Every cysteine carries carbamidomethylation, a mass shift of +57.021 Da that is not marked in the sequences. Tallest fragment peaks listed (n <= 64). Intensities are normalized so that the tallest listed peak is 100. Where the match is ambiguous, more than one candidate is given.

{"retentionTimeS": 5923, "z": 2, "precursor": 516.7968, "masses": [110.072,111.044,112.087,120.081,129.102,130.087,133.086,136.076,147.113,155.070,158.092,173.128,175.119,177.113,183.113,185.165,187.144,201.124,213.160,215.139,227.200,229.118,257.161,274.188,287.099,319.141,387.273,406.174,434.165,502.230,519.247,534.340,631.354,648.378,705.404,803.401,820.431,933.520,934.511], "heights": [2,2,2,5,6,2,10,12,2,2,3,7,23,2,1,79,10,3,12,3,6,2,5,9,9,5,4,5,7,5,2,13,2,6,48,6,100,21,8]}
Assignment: VLDGNFIVR, 0.99
Monoisotopic mass: 1031.5764 Da | Precursor error: +2.6 ppm | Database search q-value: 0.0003 | Protein match: Inter-alpha-trypsin inhibitor heavy chain 4 (ITIH4, A0A8C0M760) | Location: 301-309 | Organism: Canis lupus | Measured neutral mass: 1031.579 Da | Residues the ladder does not order: none
Marked peaks: {"175.119": "y1", "274.188": "y2", "387.273": "y3", "534.340": "y4", "648.378": "y5", "705.404": "y6", "820.431": "y7", "933.520": "y8", "213.160": "b2", "158.092": "y1-17", "257.161": "y2-17", "631.354": "y5-17", "803.401": "y7-17", "185.165": "a2", "201.124": "internal LD-28", "229.118": "internal LD", "287.099": "internal DGN", "319.141": "internal GNF", "434.165": "internal DGNF", "112.087": "immonium R-17", "120.081": "immonium F"}

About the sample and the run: Sample source (organism): Canis lupus familiaris. Recorded for this sample: material: serum; extract: SCX elution 100 mM NH4HCO3. Digestion was done with trypsin. Which instrument? Q Exactive.